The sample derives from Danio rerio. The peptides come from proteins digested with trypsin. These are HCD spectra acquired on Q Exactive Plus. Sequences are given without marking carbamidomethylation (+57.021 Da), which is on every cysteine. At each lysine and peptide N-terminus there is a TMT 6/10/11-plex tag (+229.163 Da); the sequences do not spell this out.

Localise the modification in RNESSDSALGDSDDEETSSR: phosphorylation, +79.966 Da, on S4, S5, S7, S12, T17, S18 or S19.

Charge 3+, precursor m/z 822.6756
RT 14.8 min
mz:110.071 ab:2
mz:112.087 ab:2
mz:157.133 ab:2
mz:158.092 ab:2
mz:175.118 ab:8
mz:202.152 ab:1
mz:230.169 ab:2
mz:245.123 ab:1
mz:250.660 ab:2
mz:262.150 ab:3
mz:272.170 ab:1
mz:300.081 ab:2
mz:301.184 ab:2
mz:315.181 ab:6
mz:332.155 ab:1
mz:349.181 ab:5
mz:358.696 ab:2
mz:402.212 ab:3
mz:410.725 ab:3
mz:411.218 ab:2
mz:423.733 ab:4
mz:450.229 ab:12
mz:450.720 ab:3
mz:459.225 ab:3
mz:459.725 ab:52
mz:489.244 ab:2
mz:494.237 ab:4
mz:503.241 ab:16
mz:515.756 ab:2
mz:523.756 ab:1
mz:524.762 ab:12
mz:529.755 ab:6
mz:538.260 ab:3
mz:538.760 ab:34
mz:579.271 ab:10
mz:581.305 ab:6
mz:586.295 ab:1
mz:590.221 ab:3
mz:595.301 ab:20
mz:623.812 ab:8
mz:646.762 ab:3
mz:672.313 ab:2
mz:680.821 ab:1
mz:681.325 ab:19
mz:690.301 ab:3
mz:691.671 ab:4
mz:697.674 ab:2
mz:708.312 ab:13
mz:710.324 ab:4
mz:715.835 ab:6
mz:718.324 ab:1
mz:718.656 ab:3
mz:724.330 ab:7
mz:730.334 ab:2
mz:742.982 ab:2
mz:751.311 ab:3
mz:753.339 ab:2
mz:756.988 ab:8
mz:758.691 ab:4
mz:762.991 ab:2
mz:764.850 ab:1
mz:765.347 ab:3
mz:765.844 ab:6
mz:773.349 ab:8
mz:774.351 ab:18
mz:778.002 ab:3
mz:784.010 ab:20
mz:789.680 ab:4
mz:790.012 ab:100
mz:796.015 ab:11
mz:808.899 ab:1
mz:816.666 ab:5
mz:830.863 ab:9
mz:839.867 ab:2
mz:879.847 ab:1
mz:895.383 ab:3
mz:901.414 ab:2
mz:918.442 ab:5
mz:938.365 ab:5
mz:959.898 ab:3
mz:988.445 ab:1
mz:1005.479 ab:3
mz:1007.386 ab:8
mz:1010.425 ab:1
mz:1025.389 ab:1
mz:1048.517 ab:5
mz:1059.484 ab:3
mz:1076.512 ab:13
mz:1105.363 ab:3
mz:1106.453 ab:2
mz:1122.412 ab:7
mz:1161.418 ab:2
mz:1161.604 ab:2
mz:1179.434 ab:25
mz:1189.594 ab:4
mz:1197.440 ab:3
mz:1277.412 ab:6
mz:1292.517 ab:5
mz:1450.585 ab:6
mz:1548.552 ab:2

The modification lies on S12, hence RNESSDSALGDS(+79.97)DDEETSSR. Placement on S12 fits b8(2+) at 538.760, b9(2+) at 595.301 and b11(2+) at 681.325; placement on S7 does not. y4 at 450.229, y5 at 579.271 and y6 at 708.312 can be matched with the modification on S12, but not with it on T17. Putting the modification on S12 matches y4 at 450.229, y5 at 579.271 and y6 at 708.312; putting it on S18 does not.

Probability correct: 99%
Interpreted peaks: 790.01 [p-H3PO4(3+)] | 459.73 [b6(2+)] | 538.76 [b8(2+)] | 1179.43 [y11-H3PO4] | 595.30 [b9(2+)] | 681.33 [b11(2+)] | 503.24 [b7(2+)] | 708.31 [y6] | 1076.51 [b8] | 450.23 [y4] | 579.27 [y5] | 830.86 [b14-H3PO4(2+)] | 623.81 [b10(2+)] | 773.35 [b13-H3PO4(2+)] | 175.12 [y1] | 1007.39 [y9-H3PO4] | 1122.41 [y10-H3PO4] | 1450.59 [y14-H3PO4] | 529.76 [b8-H2O(2+)] | 715.84 [b12-H3PO4(2+)] | 315.18 [b3(2+)] | 1277.41 [y11] | 816.67 [p-H2O(3+)] | 1292.52 [y12-H3PO4] | 938.37 [y8] | 918.44 [b6] | 349.18 [y3] | 1048.52 [a8] | 1189.59 [b9] | 494.24 [b7-H2O(2+)] | 402.21 [b5(2+)] | 895.38 [b15-H3PO4(2+)] | 1059.48 [b8-NH3] | 450.72 [b6-H2O(2+)] | 1105.36 [y9] | 959.90 [b16-H3PO4(2+)] | 646.76 [y12-H3PO4(2+)] | 1005.48 [b7] | 262.15 [y2] | 590.22 [y11-H3PO4(2+)] | 690.30 [y6-H2O] | 1161.60 [a9] | 112.09 [R-NH3 immonium] | 358.70 [b4(2+)] | 230.17 [whole tag] | 250.66 [b2(2+)] | 158.09 [y1-NH3] | 901.41 [b6-NH3] | 1548.55 [y14] | 586.30 [b9-H2O(2+)] | 988.45 [b7-NH3] | 332.16 [y3-NH3] | 245.12 [y2-NH3] | 1010.43 [b17-H3PO4(2+)] | 879.85 [b14(2+)]